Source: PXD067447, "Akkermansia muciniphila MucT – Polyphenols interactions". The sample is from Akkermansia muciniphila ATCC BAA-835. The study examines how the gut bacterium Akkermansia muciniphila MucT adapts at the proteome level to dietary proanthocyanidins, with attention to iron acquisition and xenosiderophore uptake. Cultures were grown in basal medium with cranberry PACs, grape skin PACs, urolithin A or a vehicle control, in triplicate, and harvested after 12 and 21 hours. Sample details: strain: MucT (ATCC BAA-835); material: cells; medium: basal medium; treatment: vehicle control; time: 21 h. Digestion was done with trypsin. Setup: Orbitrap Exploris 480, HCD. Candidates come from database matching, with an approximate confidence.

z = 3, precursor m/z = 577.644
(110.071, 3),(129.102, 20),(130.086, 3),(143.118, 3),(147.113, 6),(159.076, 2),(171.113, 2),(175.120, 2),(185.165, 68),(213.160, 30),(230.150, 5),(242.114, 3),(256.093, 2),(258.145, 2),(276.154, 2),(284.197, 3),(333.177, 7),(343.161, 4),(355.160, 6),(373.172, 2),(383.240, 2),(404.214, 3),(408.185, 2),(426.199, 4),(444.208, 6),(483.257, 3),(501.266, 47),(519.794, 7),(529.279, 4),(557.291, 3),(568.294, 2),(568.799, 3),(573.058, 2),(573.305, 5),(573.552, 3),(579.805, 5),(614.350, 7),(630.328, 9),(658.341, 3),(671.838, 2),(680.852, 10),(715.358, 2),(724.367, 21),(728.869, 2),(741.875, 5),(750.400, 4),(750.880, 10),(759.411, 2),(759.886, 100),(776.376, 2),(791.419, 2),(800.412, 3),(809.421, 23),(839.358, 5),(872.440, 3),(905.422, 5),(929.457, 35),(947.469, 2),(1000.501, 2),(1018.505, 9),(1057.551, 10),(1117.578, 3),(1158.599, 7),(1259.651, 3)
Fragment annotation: 147.113 y1 +K, 276.154 y2 +E, 333.177 y3 +G, 404.214 y4 +A, 501.266 y5 +P, 614.350 y6 +I, 872.440 y8 +EE, 929.457 y9 +G, 1057.551 y10 +K, 529.279 y10^2+, 1158.599 y11 +T, 579.805 y11^2+, 1259.651 y12 +T, 630.328 y12^2+, 680.852 y13^2+ +T, 724.367 y14^2+ +S, 759.886 y15^2+ +A, 809.421 y16^2+ +V, 213.160 b2 +IV, 284.197 b3 +A, 1117.578 b11, 129.102 y1-H2O, 130.086 y1-NH3, 258.145 y2-H2O, 483.257 y5-H2O, 715.358 y14-H2O^2+, 750.880 y15-H2O^2+, 800.412 y16-H2O^2+, 185.165 a2, 143.118 internal VA-CO, 159.076 internal AS, 171.113 internal VA, 230.150 internal TK, 355.160 internal PAGE, 444.208 internal KGEE
Candidates, best first:
1. IVASTTTKGEEIPAGEK - near certain, 99%
Explained intensity: 83%
Backbone bonds with an ion: 15 of 16
Protein's organism: Akkermansia muciniphila
Measured neutral mass: 1729.910 Da
Order not fixed by the main ion series: none